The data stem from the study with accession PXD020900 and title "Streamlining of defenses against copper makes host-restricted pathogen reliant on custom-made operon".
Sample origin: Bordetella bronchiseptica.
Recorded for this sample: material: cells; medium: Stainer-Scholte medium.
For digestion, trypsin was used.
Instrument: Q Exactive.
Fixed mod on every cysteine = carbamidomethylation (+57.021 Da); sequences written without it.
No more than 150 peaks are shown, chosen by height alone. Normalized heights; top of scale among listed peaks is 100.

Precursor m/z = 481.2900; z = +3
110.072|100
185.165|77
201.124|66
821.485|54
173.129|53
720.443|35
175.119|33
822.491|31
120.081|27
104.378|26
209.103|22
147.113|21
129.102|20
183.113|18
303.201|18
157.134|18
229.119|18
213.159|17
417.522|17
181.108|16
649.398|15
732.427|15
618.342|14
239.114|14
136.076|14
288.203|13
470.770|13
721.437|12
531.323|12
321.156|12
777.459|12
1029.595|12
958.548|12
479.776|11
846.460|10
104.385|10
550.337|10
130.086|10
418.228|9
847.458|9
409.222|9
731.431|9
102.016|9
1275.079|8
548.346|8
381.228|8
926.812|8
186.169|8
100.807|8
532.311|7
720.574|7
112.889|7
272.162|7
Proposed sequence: VLSLAHTAVLVYR, 0.99
Bonds covered: 8 of 12
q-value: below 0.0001
Source protein: Universal stress family protein (L490_4080, A0ABR4RLK6)
Protein positions: 136-148
Taxon: Bordetella bronchiseptica
Order taken from the database: V1-L2, S3-L4, L10-Y12
Annotation: y1 at 175.119 | y4 at 550.337 | y5 at 649.398 | y6 at 720.443 | y7 at 821.485 | y8 at 958.548 | y9 at 1029.595 | b2 at 213.159 | y2-NH3 at 321.156 | y8-H2O++ at 470.770 | a2 at 185.165 | int(LS-CO) at 173.129 | int(AH-CO) at 181.108 | int(LS-H2O) at 183.113 | int(LS) at 201.124 | int(AH) at 209.103 | int(HT) at 239.114 | int(SLA) at 272.162 | int(SLAH) at 409.222 | imm(H) at 110.072 | imm(Y) at 136.076 | a2 M+1 at 186.169 | y7 M+1 at 822.491
Further peaks fit a co-eluting peptide: LDLSLDGVK (2+, m/z 480.27): y1 at 147.113 | b2 at 229.119 | y3 at 303.201 | y4 at 418.228 | y6 at 618.342 | y7 at 731.431 | y8 at 846.460